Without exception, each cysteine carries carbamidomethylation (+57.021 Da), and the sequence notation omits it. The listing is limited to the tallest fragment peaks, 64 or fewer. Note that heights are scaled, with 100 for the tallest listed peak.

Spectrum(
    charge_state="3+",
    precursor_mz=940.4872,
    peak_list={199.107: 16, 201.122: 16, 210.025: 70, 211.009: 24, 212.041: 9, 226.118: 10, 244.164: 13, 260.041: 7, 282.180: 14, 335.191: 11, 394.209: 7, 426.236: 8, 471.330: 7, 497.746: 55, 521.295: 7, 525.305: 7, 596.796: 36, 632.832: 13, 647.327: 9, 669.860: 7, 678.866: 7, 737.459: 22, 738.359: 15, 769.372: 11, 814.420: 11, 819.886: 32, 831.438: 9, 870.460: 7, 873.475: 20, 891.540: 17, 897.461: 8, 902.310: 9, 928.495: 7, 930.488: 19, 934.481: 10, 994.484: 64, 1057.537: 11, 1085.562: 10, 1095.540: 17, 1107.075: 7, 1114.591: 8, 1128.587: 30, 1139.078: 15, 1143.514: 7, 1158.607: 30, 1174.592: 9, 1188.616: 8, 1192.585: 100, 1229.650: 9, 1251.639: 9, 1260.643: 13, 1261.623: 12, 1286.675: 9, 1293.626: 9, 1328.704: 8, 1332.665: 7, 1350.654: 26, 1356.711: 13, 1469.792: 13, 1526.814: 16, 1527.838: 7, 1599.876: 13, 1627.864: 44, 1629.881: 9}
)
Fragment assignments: y3 = 335.191, y5 = 521.295, y7 = 769.372, y9 = 994.484, y9^2 = 497.746, y10 = 1095.540, y11 = 1192.585, y11^2 = 596.796, y12 = 1293.626, y12^2 = 647.327, y13 = 1350.654, y16^2 = 831.438, y22^2 = 1139.078, y23^2 = 1188.616, y25^2 = 1260.643, b2 = 201.122, b9 = 873.475, b12 = 1158.607, b14 = 1356.711, b14^2 = 678.866, b15 = 1469.792, b16 = 1526.814, b17 = 1627.864, b17^2 = 814.420, y9-CH4SO = 930.488, y11-CH4SO = 1128.587, y11-H2O = 1174.592, y12-CH4SO = 1229.650, y13-H2O = 1332.665, y22-CH4SO^2 = 1107.075, y25-H2O^2 = 1251.639, b3-H2O = 282.180, b5-H2O = 426.236, b6-H2O = 525.305, b14-H2O^2 = 669.860, a14 = 1328.704, a17 = 1599.876, parent-H2O^3 = 934.481, internal-TP = 199.107, internal-PQ = 226.118, b16 iso1 = 1527.838
Assignment: LSVGSVSSRPSTPTLGTPTPQTM(+15.99)SVSTK, secure, 99%
Formula: C118H203N33O44S
Theoretical neutral mass: 2818.4382 Da
Mass error: +0.5 ppm
Bond coverage: 15 of 27
Observed mass: 2818.440 Da
Order not fixed by the main ion series: L1-S2, G4-S5, S7-R9, P10-T12, P13-T14, P20-Q21, T22-M23, S24-V25, S26-K28

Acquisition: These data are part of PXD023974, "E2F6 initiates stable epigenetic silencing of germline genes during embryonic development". The sample was sourced from Mus musculus. Acquisition was done on Q Exactive Plus.